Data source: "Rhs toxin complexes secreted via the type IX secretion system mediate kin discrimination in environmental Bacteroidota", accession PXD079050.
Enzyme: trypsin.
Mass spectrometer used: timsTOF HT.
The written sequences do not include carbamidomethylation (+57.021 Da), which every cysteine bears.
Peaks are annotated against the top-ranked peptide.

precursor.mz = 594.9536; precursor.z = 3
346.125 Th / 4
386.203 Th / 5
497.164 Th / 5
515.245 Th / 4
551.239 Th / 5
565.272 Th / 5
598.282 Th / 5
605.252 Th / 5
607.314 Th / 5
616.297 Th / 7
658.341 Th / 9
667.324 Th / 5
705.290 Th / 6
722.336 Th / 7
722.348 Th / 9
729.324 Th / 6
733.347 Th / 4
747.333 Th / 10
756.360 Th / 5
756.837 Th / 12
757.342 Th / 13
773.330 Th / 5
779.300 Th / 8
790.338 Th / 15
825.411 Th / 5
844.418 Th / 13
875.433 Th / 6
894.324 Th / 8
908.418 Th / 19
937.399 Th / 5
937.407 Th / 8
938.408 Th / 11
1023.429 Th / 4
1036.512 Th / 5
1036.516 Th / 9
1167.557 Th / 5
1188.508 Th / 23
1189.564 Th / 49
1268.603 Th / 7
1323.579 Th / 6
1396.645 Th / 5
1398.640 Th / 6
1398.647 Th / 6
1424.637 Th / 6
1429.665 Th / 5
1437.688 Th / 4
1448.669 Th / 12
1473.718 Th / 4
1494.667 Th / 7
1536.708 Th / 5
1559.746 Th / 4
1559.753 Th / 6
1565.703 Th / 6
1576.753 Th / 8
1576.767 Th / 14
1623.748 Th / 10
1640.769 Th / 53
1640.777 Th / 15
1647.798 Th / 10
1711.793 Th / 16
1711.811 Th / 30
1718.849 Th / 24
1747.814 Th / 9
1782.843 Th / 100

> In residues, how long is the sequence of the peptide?
It has 15 residues.

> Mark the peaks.
ion	m/z
precursor	1782.843
y13	1640.769
y14	1711.811
y7	908.418
y13-64	1576.767
y12^2 M+1	757.342
y7-64	844.418
y12^2	756.837
y12-64	1448.669
y13-17	1623.748
b7	747.333
y14-64	1647.798
y6-64	658.341
y12-18	1494.667
y10	1268.603
b6	616.297
y6	722.336
b7-18	729.324
b13	1565.703
b11	1323.579
b8	875.433
y8	1036.512
y9	1167.557
b4	386.203
y5	607.314
b6-18	598.282
internal DET	346.125
b5	515.245

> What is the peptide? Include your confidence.
AAKDETMKWDM(+15.99)ELAK
Confidence in the match: firm, 99%

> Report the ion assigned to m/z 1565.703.
The ion b13 gives the peak at m/z 1565.703; it corresponds to the first 13 residues (AAKDETMKWDMEL), charge 1+.

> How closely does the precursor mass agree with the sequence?
theoretical_mz=594.9515; error=+3.5 ppm.

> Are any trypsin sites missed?
2, namely after K3 and K8.